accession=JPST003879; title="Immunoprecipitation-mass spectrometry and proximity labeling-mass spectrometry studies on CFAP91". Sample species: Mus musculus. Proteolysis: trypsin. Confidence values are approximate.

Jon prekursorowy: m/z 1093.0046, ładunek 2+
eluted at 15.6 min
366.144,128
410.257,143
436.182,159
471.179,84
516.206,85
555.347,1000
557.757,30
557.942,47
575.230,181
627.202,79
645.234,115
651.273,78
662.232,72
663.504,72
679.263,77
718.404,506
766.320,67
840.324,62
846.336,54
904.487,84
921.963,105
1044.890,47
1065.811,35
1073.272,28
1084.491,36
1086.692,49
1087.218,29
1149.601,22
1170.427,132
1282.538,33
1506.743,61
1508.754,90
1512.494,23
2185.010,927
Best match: TDQGNYPTC[Carbamidomethyl]MIWYPPLTK [0.90]
Mods: carbamidomethylation on C9; Monoisotopic mass: 2184.0020 Da; From protein: Cilia- and flagella-associated protein 251 (Cfap251, E9Q743); Position in protein: 940-957
Marked peaks: 555.347 is y(5), 2185.010 is p, 718.404 is y(6), 516.206 is b(5), 904.487 is y(7), 651.273 is a(6), 679.263 is b(6), 662.232 is b(6)-NH3, 1506.743 is y(12), 1084.491 is p-NH3 2+